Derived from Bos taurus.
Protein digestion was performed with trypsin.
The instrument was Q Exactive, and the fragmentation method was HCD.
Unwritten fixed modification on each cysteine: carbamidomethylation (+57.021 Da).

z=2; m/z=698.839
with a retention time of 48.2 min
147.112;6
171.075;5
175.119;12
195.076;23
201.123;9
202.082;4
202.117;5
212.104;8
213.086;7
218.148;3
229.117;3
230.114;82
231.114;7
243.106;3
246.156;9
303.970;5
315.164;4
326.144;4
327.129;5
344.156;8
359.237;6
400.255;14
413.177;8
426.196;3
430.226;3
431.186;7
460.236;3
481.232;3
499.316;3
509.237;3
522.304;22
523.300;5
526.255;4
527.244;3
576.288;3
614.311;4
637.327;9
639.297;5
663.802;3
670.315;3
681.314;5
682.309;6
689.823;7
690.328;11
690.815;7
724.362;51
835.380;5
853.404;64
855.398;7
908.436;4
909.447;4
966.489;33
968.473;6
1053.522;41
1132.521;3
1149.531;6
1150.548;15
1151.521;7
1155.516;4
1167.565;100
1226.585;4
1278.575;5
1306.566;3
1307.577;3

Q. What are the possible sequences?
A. TQNSLESDYLAR
Probability correct: 99%
Other possibilities: none

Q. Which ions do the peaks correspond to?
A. y(1) = 175.119; internal SL = 201.123; internal NS = 202.082; a(2) = 202.117; b(2)-H2O = 212.104; b(2)-NH3 = 213.086; b(2) = 230.114; internal QN = 243.106; y(2) = 246.156; internal NSL = 315.164; b(3)-H2O = 326.144; b(3)-NH3 = 327.129; b(3) = 344.156; y(3) = 359.237; b(4)-H2O = 413.177; b(4) = 431.186; y(4) = 522.304; b(5)-NH3 = 527.244; y(5) = 637.327; precursor-NH3++ = 690.328; y(6) = 724.362; y(7) = 853.404; y(8) = 966.489; y(9) = 1053.522; b(10) = 1151.521; y(10) = 1167.565

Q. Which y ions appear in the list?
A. y1, y2, y3, y4, y5, y6, y7, y8, y9 and y10.

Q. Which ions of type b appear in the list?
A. b2, b3, b4 and b10.

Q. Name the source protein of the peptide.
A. AP2-associated protein kinase 1 (AAK1, H2XJE8), residues 895 to 906.

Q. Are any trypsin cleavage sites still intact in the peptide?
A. No site was missed.